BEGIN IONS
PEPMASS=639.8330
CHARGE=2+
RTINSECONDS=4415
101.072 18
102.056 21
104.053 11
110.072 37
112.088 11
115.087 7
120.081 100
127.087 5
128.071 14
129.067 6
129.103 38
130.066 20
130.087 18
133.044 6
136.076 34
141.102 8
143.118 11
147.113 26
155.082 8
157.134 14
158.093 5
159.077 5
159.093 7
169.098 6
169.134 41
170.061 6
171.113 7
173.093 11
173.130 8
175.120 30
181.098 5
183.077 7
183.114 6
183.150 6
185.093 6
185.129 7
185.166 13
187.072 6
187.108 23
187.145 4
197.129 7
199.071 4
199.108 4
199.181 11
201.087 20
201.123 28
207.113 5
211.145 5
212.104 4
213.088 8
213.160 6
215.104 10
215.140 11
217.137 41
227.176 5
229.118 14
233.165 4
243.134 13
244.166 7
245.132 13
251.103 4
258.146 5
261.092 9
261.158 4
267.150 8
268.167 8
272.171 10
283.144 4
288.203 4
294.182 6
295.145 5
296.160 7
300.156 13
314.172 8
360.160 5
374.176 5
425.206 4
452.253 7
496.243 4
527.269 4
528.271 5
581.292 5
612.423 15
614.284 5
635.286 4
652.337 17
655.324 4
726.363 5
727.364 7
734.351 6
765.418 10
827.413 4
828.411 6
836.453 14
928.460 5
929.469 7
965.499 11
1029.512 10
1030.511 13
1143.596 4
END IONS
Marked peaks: {"147.113": "y_1 +K", "294.182": "y_2 +F", "452.253": "y_4 +SA", "581.292": "y_5 +E", "652.337": "y_6 +A", "765.418": "y_7 +I", "836.453": "y_8 +A", "965.499": "y_9 +E", "201.087": "b_2 +EA", "314.172": "b_3 +I", "827.413": "b_8", "129.103": "y_1-18", "130.087": "y_1-17", "183.077": "b_2-18", "296.160": "b_3-18", "425.206": "b_4-18", "496.243": "b_5-18", "102.056": "a_1", "173.093": "a_2", "120.081": "Imm-F"}
Assignment: EAIEAIAESAFK (prob. 0.99)
PTMs: none
Molecular formula: C57H91N13O20
Precursor mass error: +0.9 ppm
Cleavages seen: 9 of 11
Protein: 1-phosphatidylinositol 4,5-bisphosphate phosphodiesterase beta-2 (PLCB2, Q00722)
Stretches of unproven order: E1-A2, S9-A10

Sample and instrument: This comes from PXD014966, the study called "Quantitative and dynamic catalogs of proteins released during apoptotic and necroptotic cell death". The biological source of the sample is Homo sapiens. Sample details: treatment: vehicle (DMSO); time: 7 h; method: label-free. Digestion enzyme: trypsin. Precursor fragmentation: HCD.